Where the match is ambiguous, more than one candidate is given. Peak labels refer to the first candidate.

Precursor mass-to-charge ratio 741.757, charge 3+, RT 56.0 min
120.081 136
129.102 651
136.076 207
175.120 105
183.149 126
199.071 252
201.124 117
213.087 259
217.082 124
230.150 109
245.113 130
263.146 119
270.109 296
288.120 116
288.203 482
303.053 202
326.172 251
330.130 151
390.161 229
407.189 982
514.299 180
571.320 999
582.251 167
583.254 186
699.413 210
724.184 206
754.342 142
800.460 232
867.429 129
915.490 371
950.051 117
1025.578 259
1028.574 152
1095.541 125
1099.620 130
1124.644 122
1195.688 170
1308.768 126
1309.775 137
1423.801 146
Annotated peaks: y1 at 175.120; y2 at 288.203; y4 at 514.299; y5 at 571.320; y6 at 699.413; y7 at 800.460; y8 at 915.490; y9 at 1028.574; y10 at 1099.620; b2 at 213.087; b3 at 326.172; b9 at 1025.578; b10 at 1124.644; b11 at 1195.688; b12 at 1308.768; b13 at 1423.801; DT-H2O internal at 199.071; DT internal at 217.082; TK internal at 230.150; Y immonium at 136.076; b12 iso1 at 1309.775
Top candidate: DPILYRPVAVALDTKGPEIR (confidence 99%)
Formula: C101H167N27O29
Calculated mass: 2222.2423 Da
Cleavages seen: 12 of 19
From protein: Pyruvate kinase PKM (PKM, P14618)
Position in protein: 101-120
Measured neutral mass: 2222.249 Da
Order not fixed by the main ion series: D1-P2, L4-A9, P17-E18

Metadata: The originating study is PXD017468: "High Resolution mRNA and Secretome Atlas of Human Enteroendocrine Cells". The sample was taken from Homo sapiens. The sample: material: organoid conditioned medium; treatment: forskolin; dose: 10 µM; time: 24 h secretion after 5 days differentiation; extract: 10 kDa filtrate, endogenous peptides. Proteins were digested with trypsin. Fragment spectra were generated by HCD and measured on Q Exactive HF.